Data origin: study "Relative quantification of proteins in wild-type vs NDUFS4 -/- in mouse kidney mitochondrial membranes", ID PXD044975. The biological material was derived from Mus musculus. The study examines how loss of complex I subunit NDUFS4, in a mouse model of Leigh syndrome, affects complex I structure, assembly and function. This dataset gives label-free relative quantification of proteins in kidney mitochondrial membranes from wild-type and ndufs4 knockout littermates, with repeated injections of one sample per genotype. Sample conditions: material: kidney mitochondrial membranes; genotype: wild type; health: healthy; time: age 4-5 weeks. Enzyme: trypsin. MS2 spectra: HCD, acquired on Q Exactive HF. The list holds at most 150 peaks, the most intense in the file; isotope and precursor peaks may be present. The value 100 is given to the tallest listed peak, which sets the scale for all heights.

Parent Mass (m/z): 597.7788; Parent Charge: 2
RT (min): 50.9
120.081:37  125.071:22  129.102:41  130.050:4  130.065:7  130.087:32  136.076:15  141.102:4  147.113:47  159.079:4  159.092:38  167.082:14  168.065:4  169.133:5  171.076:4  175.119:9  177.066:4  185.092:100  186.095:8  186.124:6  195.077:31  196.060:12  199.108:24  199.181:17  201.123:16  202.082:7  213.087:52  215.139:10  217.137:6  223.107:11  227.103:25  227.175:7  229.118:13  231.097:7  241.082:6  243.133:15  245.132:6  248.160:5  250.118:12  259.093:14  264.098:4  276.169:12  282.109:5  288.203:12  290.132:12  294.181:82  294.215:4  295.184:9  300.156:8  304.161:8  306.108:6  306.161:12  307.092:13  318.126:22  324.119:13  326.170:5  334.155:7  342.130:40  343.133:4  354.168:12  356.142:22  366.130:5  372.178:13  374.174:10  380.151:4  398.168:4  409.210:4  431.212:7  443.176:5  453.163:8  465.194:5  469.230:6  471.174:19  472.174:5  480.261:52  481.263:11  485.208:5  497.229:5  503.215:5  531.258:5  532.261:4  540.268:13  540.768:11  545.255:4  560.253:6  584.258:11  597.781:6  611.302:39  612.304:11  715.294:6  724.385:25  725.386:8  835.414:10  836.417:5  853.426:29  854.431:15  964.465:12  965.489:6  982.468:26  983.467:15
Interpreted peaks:
m/z 147.11: y1 +K
m/z 294.18: y2 +F
m/z 480.26: y3 +W
m/z 611.30: y4 +M
m/z 724.39: y5 +I
m/z 853.43: y6 +E
m/z 982.47: y7 +E
m/z 540.27: y8++ +P
m/z 213.09: b2 +DP
m/z 342.13: b3 +E
m/z 471.17: b4 +E
m/z 584.26: b5 +I
m/z 715.29: b6 +M
m/z 129.10: y1-H2O
m/z 130.09: y1-NH3
m/z 276.17: y2-H2O
m/z 835.41: y6-H2O
m/z 964.47: y7-H2O
m/z 531.26: y8-H2O++
m/z 195.08: b2-H2O
m/z 324.12: b3-H2O
m/z 453.16: b4-H2O
m/z 185.09: a2
m/z 443.18: a4
m/z 597.78: precursor++
m/z 199.11: internal PE-CO
m/z 215.14: internal EI-CO
m/z 217.14: internal IM-CO
m/z 227.10: internal PE
m/z 231.10: internal EE-CO
m/z 241.08: internal EE-H2O
m/z 243.13: internal EI
m/z 245.13: internal IM
m/z 259.09: internal EE
m/z 290.13: internal MW-CO
m/z 306.16: internal WF-CO
m/z 318.13: internal MW
m/z 334.16: internal WF
m/z 354.17: internal EEI-H2O
m/z 372.18: internal EEI
m/z 374.17: internal EIM
m/z 431.21: internal IMW
m/z 465.19: internal MWF
m/z 469.23: internal PEEI
m/z 503.22: internal EEIM
m/z 560.25: internal EIMW
m/z 120.08: immonium F
m/z 159.09: immonium W
m/z 186.10: a2 isotope
m/z 295.18: y2 isotope
m/z 343.13: b3 isotope
m/z 472.17: b4 isotope
m/z 481.26: y3 isotope
m/z 540.77: y8++ isotope
m/z 612.30: y4 isotope
m/z 725.39: y5 isotope
m/z 836.42: y6-H2O isotope
m/z 854.43: y6 isotope
m/z 983.47: y7 isotope
Top hit: DPEEIMWFK - 99%
Modifications: none; Molecular formula: C56H79N11O16S; Calculated monoisotopic mass: 1193.5427 Da; Cleavages seen: 8 of 8; Neutral mass: 1193.543 Da; Specificity: one end was not made by the enzyme